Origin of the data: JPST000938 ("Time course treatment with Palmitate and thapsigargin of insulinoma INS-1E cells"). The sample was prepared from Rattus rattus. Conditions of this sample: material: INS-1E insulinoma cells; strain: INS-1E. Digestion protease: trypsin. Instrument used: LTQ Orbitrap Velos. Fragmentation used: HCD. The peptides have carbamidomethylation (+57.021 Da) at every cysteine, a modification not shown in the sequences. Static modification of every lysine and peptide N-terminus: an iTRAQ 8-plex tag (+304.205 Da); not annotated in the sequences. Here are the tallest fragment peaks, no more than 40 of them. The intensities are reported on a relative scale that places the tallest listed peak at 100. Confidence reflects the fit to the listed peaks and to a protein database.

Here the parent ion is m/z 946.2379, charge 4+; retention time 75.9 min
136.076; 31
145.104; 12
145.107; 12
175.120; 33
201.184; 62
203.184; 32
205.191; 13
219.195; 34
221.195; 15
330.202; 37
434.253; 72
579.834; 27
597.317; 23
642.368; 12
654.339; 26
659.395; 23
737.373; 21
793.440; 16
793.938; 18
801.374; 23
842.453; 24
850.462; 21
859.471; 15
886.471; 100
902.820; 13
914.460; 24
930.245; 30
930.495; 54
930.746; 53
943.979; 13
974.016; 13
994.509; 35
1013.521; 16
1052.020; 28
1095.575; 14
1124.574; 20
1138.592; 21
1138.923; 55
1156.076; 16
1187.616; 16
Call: EYGM[Oxidation]IYLGKDTN[Deamidated]GENIAESLVAEGLASRR (prob. 98%)
Modified residues: oxidation on M4 and deamidation on N12
Chemical formula: C149[13C]14H265N43[15N]2O55S
Monoisotopic mass: 3780.9454 Da
Precursor error: -6.0 ppm
Share of listed intensity explained: 70%
Cleavages seen: 15 of 28
Fragment annotation: 136.076 imm. Y; 175.120 y1; 330.202 y6^2; 434.253 b1; 579.834 y11^2; 597.317 b2; 642.368 y6-NH3; 654.339 b3; 659.395 y6; 737.373 b4-CH4SO; 793.440 y15^2; 793.938 y15^2 iso1; 801.374 b4; 842.453 y8-NH3; 850.462 b5-CH4SO; 859.471 y8; 886.471 y17^2; 914.460 b5; 930.245 precursor-CH4SO^4; 930.495 precursor-CH4SO^4 iso1; 930.746 precursor-CH4SO^4 iso2; 943.979 y18^2; 994.509 y19^2; 1013.521 b6-CH4SO; 1052.020 y20^2; 1156.076 b15^2